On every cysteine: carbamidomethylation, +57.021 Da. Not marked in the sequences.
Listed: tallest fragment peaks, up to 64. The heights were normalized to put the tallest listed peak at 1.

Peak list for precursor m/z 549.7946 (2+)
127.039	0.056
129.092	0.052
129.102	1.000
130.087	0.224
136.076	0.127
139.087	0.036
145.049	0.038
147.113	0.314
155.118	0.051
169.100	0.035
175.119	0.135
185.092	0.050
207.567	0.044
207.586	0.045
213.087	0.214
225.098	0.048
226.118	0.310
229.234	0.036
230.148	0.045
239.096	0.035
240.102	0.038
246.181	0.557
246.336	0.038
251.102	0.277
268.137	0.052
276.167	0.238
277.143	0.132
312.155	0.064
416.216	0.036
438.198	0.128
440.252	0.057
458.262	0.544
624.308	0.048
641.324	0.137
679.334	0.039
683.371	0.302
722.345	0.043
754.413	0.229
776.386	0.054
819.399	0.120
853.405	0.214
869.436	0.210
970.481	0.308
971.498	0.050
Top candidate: KTDAPQPDVK
Certainty: almost certain, 99%
PTMs: none
Chemical formula: C47H79N13O17
Monoisotopic mass: 1097.5717 Da
Share of listed intensity explained: 73%
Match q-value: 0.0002
Protein: Calnexin (CANX, P27824)
Residues: 516-525
Neutral mass: 1097.575 Da
Explained peaks: 129.102 is y1-H2O+ | 130.087 is y1-NH3+ | 147.113 is y1+ | 185.092 is int(PD-CO) | 213.087 is int(PD) | 226.118 is int(PQ) | 230.148 is b2+ | 246.181 is y2+ | 312.155 is int(PDV) | 416.216 is b4+ | 438.198 is int(PQPD) | 440.252 is y4-H2O+ | 458.262 is y4+ | 641.324 is b6+ | 683.371 is y6+ | 754.413 is y7+ | 853.405 is b8+ | 869.436 is y8+ | 970.481 is y9+

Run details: The biological material was derived from Homo sapiens. Sample conditions: strain: Hep3B; material: nuclear extract; genotype: stable Flag-OTUD5 overexpression; treatment: bait: Flag-OTUD5; medium: DMEM with 10% FBS; extract: anti-Flag M2 immunoprecipitation. Proteolysis: trypsin. The instrument was Q Exactive HF, and the fragmentation method was HCD.